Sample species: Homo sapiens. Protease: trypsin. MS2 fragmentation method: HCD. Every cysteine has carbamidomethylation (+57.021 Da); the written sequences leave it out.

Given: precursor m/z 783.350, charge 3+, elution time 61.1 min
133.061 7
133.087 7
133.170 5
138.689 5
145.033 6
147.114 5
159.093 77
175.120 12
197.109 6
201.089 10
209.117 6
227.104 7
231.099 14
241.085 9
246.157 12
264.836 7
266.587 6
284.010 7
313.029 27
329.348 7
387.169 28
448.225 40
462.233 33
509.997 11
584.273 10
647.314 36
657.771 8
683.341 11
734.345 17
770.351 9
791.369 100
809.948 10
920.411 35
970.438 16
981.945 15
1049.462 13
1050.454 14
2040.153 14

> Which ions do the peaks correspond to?
y8 = 791.369; imm W = 159.093; y6 = 647.314; y9 = 920.411; y4 = 462.233; b3 = 387.169; y7 = 734.345; b9 = 970.438; int ET = 231.099; y10 = 1049.462; y2 = 246.157; y1 = 175.120; b2 = 201.089; int PETQGA = 584.273; int PE = 227.104

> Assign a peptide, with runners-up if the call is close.
AEWPETQGAVTEEEGSGQSEAR (99%)

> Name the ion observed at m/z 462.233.
m/z: 462.233 | Ion: y4 | Description: the last 4 residues (SEAR), charge 1+

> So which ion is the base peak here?
Identity of m/z 791.369: y8 - the last 8 residues (GSGQSEAR), charge 1+.

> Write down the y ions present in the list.
y1, y2, y4, y6, y7, y8, y9 and y10.

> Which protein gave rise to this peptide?
Ras and Rab interactor 1 (RIN1, Q13671), residues 704 to 725.